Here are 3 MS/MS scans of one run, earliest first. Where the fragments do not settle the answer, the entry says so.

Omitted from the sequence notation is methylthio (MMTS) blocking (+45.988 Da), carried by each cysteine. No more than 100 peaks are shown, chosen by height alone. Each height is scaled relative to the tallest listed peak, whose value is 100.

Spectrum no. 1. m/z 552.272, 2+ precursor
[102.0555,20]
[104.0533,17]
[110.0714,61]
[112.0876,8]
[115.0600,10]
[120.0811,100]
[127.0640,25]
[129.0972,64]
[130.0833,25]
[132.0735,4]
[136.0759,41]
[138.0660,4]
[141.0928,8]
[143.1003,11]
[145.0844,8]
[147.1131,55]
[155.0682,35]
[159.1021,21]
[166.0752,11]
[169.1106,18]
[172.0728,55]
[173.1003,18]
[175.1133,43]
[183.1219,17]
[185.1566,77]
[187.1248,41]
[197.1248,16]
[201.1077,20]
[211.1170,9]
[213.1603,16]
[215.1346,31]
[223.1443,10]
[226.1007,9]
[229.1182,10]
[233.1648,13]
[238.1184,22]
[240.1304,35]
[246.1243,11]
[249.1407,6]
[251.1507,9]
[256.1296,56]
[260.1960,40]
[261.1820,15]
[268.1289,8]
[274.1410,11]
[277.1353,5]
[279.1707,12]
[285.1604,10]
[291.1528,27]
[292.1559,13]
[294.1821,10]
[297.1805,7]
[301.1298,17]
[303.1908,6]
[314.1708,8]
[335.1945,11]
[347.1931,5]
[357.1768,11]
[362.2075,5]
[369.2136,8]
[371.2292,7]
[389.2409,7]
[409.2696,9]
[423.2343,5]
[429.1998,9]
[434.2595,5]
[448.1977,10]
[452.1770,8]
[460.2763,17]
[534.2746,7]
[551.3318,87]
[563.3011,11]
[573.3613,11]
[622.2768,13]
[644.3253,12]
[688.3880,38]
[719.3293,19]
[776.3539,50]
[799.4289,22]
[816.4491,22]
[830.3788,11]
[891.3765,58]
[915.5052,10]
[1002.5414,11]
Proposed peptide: LVDGPGLCAGR
Certainty: 0.85
Also possible: another sequence or form (prob. 0.15)
Calculated monoisotopic mass: 1102.5263 Da
Bonds covered: 5 of 10
Marked peaks:
  891.3765 y9
  776.3539 y8
  719.3293 y7
  213.1603 b2
  622.2768 y6
  452.1770 y4
  112.0876 immonium R-NH3
Apparently also in the isolation window: GNIQDLAELK (2+), giving y1 147.1131, b2 172.0728, y2 260.1960, y3 389.2409, y4 460.2763, y5 573.3613, y6 688.3880, y7 816.4491

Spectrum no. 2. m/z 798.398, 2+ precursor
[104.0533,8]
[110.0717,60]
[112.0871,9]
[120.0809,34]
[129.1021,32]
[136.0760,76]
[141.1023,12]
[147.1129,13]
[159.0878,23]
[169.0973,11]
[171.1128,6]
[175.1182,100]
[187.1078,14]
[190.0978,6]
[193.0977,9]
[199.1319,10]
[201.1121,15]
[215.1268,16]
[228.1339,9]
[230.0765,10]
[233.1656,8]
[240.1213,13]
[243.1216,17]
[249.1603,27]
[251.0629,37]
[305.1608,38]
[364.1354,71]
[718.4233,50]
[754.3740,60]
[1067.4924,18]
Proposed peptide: no peptide assigned

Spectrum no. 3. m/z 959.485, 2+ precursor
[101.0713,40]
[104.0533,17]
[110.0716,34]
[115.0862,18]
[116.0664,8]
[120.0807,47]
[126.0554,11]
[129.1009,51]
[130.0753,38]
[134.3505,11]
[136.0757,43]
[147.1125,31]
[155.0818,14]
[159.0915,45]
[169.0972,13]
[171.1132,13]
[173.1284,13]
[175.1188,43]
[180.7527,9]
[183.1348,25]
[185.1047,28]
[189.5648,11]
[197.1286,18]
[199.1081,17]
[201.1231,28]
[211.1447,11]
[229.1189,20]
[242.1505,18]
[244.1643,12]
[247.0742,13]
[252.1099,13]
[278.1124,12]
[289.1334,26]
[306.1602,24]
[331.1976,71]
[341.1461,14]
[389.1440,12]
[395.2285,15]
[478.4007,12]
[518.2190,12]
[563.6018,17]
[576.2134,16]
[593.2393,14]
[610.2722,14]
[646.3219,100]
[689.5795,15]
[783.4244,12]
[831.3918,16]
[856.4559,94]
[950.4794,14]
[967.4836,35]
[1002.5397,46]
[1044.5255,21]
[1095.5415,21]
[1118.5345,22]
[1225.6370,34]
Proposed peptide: no confident match

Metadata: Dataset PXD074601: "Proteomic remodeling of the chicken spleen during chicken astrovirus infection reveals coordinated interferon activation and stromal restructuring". Organism: Gallus gallus. Proteins were proteolysed with trypsin. MS instrument: Q Exactive.